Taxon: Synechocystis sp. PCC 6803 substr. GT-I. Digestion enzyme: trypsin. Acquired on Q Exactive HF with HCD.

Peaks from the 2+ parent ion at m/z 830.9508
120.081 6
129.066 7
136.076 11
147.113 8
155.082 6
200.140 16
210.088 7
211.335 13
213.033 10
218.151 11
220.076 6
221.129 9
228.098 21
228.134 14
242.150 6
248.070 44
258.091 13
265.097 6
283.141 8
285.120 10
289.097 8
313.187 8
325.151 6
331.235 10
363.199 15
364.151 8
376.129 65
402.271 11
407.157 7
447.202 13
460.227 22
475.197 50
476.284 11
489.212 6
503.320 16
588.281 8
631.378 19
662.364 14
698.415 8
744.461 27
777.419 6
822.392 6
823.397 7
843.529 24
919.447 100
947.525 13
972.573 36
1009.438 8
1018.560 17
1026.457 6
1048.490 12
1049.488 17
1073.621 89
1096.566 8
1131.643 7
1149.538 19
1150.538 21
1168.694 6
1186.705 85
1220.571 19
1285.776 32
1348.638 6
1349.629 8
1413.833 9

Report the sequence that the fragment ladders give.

The precursor has m/z 830.9508 and charge 2+, which gives a neutral mass of 1659.887 Da.

y series read C-terminus first; origin at water plus a proton (19.018):
y1 147.113: +128.095 = K
y2 218.151: +71.038 = A
y3 331.235: +113.084 = L/I
y4 402.271: +71.036 = A
y5 503.320: +101.049 = T
y6 631.378: +128.058 = Q
y7 744.461: +113.083 = L/I
y8 843.529: +99.068 = V
y9 972.573: +129.044 = E
y10 1073.621: +101.048 = T
y11 1186.705: +113.084 = L/I
y12 1285.776: +99.071 = V
y13 1413.833: +128.057 = Q
Intact peptide (MH+) less the final y ion: 247.06 = possibly C(+57.02) + S

b series, N-terminal residue first, counted from a proton (1.007):
b2 248.070: +247.063 = possibly C(+57.02) + S
b3 376.129: +128.059 = Q
b4 475.197: +99.068 = V
b5 588.281: +113.084 = L/I

Together the steps give {247.063}QVLTEVLQTALAK, with each open stretch written as its mass. Mass does not tell L from I, so L stands for either.

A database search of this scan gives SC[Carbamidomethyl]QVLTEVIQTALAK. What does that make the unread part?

Gap 247.063 -> SC[Carbamidomethyl] (247.063)
Calculated mass 1659.887 Da; observed 1659.887 Da.

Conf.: 99%
Annotated peaks:
mz,ion
147.11,y1
218.15,y2
331.24,y3
402.27,y4
503.32,y5
631.38,y6
744.46,y7
843.53,y8
972.57,y9
1073.62,y10
1186.71,y11
1285.78,y12
1413.83,y13
248.07,b2
376.13,b3
475.20,b4
588.28,b5
200.14,y2-H2O
1168.69,y11-H2O
698.42,y13-H2O²⁺
220.08,a2
447.20,a4
228.13,QV internal
242.15,IQ internal
289.10,C[Carbamidomethyl]Q internal
Probably co-isolated: GSTLNFGDYALQATEPC[Carbamidomethyl]WITSR (3+), giving y3 363.20, y4 476.28, y5 662.36, y6 822.39, y7 919.45, b10 1026.46, y8 1048.49, y9 1149.54, y10 1220.57, y11 1348.64